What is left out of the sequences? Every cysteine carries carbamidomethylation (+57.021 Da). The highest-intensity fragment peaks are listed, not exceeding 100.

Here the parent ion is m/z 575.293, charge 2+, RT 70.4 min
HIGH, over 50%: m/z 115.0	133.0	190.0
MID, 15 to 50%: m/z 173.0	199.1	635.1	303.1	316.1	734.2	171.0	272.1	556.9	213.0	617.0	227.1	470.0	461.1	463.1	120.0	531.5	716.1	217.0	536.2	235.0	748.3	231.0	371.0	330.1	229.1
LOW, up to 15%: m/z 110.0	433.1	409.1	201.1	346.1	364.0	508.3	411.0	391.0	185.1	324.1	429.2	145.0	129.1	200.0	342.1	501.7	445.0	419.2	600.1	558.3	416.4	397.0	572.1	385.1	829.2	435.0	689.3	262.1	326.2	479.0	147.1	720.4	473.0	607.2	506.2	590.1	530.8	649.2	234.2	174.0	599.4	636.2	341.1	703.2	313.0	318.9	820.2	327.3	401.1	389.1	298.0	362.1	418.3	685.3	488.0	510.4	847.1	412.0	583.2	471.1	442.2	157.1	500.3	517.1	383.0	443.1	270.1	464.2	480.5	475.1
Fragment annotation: 115.0 y2-H2O; 120.0 immonium F; 129.1 a2; 133.0 y2; 157.1 b2; 190.0 y3; 272.1 b3; 303.1 y4; 401.1 b4-H2O; 419.2 b4; 506.2 b5; 635.1 b6; 636.2 b6 iso1; 734.2 b7
Top hit: VGDFSEVLIGGG - confident, 99%
Mods: none
Elemental formula: C51H80N12O18
Backbone bonds with an ion: 9 of 11
Cleavage: one end was not made by the enzyme
Residues whose order the peaks leave open: V1-G2

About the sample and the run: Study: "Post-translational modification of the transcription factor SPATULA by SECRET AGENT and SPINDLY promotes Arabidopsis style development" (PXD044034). The sample comes from Arabidopsis thaliana. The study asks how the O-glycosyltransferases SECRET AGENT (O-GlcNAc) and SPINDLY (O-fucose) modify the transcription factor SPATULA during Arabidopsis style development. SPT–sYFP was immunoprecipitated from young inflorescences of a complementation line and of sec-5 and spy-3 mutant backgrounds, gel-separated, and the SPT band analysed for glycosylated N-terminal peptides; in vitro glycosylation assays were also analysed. Experimental condition: material: inflorescence. Enzyme: trypsin. How were the spectra acquired? On Orbitrap Fusion, using HCD. The fragment scans are low resolution (about ±0.5 m/z).